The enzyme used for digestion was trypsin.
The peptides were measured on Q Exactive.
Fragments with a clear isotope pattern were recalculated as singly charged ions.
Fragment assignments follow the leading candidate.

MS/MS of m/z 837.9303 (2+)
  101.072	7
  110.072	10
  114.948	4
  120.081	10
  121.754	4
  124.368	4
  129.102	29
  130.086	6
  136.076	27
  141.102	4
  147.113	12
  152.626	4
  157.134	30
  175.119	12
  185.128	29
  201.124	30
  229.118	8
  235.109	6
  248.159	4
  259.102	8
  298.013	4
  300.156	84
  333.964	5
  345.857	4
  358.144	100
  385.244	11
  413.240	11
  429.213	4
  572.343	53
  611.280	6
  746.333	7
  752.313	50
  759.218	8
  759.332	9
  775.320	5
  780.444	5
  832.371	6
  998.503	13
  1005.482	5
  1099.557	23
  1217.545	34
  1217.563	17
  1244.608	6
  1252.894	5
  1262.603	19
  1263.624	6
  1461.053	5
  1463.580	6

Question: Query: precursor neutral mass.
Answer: 1673.846 Da, found by subtracting 1.00728 from the m/z and multiplying the difference by 2.

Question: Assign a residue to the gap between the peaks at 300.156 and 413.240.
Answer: That is a gap of 113.084, so it matches leucine or isoleucine (L/I) (residue mass 113.084).

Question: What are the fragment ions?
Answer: 110.072 immonium H; 129.102 y1-H2O; 130.086 y1-NH3; 136.076 immonium Y; 147.113 y1; 157.134 a2; 185.128 b2; 201.124 internal-ID-CO; 229.118 internal-ID; 248.159 y2; 300.156 b3; 385.244 a4; 413.240 b4; 572.343 y5; 780.444 y7; 998.503 y9; 1099.557 y10; 1244.608 y11-H2O; 1262.603 y11

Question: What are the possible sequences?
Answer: AIDIYTSMAHPNITK
Posterior probability: 99%

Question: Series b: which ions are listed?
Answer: b2, b3 and b4.

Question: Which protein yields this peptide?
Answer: Nucleoside phosphorylase, putative (Tb08.29H22.830, Q57VZ2), residues 195 to 209.

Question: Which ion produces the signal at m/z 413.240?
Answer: Peak m/z 413.240 -> b4: the first 4 residues (AIDI), charge 1+.

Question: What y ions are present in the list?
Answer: y1, y2, y5, y7, y9, y10 and y11.